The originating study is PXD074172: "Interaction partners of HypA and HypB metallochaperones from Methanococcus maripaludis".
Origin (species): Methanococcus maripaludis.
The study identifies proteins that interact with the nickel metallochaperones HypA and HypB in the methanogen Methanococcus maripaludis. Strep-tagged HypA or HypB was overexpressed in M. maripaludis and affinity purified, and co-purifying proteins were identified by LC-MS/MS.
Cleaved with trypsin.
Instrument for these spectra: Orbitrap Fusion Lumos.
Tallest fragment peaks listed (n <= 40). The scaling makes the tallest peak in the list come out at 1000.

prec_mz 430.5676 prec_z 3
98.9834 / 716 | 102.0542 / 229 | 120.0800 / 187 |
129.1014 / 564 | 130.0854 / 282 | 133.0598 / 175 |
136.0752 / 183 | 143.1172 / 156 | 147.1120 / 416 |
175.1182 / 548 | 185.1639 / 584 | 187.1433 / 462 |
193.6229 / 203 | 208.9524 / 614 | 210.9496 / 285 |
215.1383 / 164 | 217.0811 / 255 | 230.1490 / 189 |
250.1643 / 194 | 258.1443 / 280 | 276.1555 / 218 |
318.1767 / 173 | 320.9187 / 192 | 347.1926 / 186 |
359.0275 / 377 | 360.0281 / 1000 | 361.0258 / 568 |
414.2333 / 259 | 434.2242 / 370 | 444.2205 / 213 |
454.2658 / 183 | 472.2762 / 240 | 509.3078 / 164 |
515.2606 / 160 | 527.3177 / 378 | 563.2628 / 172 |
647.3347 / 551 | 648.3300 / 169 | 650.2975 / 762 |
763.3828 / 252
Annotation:
147.1120: y1 +K
276.1555: y2 +E
347.1926: y3 +A
434.2242: y4 +S
563.2628: y5 +E
650.2975: y6 +S
763.3828: y7 +I
230.1490: b2 +TK
414.2333: b4 +SP
527.3177: b5 +I
129.1014: y1-18
130.0854: y1-17
258.1443: y2-18
509.3078: b5-18
102.0542: immonium E
Peptide matches:
* TKSPIISESAEK, probability 99%
Modifications: none
Theoretical neutral mass: 1288.6874 Da
Intensity explained: 36%
Neutral mass: 1288.681 Da
Order not fixed by the main ion series: T1-K2, S3-P4